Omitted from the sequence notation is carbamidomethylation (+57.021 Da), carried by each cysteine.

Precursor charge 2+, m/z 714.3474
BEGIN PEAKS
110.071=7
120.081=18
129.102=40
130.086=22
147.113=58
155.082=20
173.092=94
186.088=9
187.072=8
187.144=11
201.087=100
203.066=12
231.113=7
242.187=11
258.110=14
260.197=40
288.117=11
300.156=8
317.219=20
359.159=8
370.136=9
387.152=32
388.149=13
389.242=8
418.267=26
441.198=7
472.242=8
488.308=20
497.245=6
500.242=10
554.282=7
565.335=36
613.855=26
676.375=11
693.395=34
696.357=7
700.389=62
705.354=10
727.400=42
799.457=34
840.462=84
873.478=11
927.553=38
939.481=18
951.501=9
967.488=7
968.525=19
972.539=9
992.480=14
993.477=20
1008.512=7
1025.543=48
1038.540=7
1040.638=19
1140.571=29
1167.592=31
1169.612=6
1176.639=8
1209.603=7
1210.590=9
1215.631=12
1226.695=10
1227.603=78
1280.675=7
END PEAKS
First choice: AESDGQFQFTGIK (prob. 99%)
Molecular formula: C63H94N16O22
Protein: ATP synthase F(0) complex subunit k, mitochondrial (Atp5mk, Q78IK2)
Organism: Mus musculus
Termini: one end was not made by the enzyme
Order not shown by the fragments: A1-E2
Assignments: 147.113 y1 | 260.197 y2 | 317.219 y3 | 418.267 y4 | 565.335 y5 | 693.395 y6 | 840.462 y7 | 968.525 y8 | 1025.543 y9 | 1140.571 y10 | 1227.603 y11 | 201.087 b2 | 288.117 b3 | 129.102 y1-18 | 130.086 y1-17 | 242.187 y2-18 | 951.501 y8-17 | 1008.512 y9-17 | 1209.603 y11-18 | 173.092 a2 | 186.088 int. GQ | 203.066 int. SD | 388.149 int. SDGQ | 120.081 imm. F

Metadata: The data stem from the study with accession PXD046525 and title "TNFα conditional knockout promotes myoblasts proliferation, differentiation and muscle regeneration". Sample species: Mus musculus. Protein cleavage by trypsin. Instrument and fragmentation method: Orbitrap Exploris 480, HCD.